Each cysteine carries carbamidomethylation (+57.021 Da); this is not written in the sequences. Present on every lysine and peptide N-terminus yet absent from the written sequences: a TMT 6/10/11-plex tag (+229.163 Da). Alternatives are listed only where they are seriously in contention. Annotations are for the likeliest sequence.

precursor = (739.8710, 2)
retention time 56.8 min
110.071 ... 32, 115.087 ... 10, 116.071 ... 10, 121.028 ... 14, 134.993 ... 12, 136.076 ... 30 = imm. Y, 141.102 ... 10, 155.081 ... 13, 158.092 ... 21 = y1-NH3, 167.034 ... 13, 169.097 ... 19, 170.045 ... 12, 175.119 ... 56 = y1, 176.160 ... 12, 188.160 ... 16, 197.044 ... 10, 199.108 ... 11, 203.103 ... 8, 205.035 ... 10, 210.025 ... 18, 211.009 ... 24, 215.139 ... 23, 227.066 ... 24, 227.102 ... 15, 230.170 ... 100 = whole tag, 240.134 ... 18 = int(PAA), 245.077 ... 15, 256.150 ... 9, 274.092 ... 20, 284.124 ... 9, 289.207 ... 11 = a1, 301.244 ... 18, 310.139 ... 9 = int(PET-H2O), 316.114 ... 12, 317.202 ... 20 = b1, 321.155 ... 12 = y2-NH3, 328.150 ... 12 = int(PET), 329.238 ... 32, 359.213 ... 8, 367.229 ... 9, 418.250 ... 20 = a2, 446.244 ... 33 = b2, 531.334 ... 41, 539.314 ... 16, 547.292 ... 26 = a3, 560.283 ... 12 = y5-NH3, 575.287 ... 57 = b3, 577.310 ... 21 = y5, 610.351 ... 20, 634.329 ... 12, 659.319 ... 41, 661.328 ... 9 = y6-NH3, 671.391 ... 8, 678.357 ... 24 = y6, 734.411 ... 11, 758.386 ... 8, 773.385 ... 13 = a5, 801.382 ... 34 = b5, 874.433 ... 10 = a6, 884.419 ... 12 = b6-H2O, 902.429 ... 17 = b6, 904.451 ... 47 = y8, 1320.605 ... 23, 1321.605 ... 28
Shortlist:
* SEEPETPAAYR (prob. 99%)
Monoisotopic mass: 1477.7252 Da
Explained intensity: 49%
Bond coverage: 6 of 10
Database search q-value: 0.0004

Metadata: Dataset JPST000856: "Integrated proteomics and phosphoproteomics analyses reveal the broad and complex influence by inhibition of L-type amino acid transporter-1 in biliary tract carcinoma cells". The sample comes from Homo sapiens. Sample conditions: strain: KKU-100; material: biliary tract cancer cells; extract: whole proteome. The digesting enzyme was trypsin. Which instrument? Q Exactive.